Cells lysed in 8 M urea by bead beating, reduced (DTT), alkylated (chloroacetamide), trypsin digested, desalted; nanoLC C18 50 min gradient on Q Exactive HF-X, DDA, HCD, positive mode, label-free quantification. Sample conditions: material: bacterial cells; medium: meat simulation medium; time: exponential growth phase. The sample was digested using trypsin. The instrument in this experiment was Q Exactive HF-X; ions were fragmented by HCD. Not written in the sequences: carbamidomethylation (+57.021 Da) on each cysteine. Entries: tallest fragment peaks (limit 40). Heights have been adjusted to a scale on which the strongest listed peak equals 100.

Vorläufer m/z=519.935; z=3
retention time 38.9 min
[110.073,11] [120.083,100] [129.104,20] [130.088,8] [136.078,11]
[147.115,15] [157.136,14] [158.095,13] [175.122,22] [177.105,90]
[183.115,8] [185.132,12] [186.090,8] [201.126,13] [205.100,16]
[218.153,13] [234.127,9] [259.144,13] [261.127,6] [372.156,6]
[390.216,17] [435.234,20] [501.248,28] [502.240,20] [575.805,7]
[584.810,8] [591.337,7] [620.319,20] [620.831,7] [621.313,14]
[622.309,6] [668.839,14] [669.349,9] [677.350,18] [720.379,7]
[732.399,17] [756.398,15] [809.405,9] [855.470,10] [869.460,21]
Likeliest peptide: GFNAEGIHGDLTQAK, probability 0.99
Elemental formula: C67H104N20O23 | Calculated mass: 1556.7583 Da | Backbone bonds with an ion: 6 of 14 | Protein: DEAD-box ATP-dependent RNA helicase CshA (cshA, A0A2X0QDV6) | Residues the ladder does not order: G1-F2, N3-A4, E5-I7, G9-Q13
Interpreted peaks: 147.115 -> y1; 218.153 -> y2; 732.399 -> y7; 869.460 -> y8; 435.234 -> y8^2; 584.810 -> y11^2; 677.350 -> y13^2; 205.100 -> b2; 129.104 -> y1-H2O; 130.088 -> y1-NH3; 201.126 -> y2-NH3; 575.805 -> y11-H2O^2; 668.839 -> y13-NH3^2; 177.105 -> a2; 158.095 -> int(NA-CO); 186.090 -> int(NA); 372.156 -> int(NAEG); 110.073 -> immonium H; 120.083 -> immonium F